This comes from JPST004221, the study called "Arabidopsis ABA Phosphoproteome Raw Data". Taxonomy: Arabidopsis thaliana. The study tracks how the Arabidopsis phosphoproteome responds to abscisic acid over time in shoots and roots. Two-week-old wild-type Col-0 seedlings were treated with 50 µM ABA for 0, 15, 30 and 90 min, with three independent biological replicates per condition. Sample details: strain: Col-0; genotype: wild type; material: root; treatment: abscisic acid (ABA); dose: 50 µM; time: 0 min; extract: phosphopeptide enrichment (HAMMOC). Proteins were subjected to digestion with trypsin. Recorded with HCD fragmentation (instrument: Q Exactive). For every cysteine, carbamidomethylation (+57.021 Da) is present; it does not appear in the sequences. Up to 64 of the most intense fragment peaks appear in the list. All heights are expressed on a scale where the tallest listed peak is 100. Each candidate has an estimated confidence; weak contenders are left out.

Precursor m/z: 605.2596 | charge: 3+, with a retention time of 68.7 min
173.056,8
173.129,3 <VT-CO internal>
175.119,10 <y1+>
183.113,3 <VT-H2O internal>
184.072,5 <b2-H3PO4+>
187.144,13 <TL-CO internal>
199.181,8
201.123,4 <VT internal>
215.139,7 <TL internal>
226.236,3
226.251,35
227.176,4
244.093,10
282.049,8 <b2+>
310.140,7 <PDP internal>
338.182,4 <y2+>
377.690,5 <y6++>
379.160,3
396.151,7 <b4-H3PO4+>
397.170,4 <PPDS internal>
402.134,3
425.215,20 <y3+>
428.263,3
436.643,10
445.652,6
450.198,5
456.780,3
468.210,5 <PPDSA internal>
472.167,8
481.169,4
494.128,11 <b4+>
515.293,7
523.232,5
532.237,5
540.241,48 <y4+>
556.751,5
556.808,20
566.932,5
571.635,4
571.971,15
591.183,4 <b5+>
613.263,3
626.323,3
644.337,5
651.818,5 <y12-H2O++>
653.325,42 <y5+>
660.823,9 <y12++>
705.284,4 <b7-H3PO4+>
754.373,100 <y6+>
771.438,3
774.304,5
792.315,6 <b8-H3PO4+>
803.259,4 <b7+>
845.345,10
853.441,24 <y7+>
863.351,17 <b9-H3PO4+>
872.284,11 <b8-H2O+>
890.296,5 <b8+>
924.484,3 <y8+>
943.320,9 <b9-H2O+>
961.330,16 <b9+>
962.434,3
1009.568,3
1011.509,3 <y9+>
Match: NS(ph)PDPPDSAVTLDSYR, 99%
PTMs: phosphorylation on S2; Chemical formula: C73H113N20O32P; Precursor error: +0.1 ppm; Bond coverage: 12 of 15; Order not shown by the fragments: N1-S2, P3-D4, P6-D7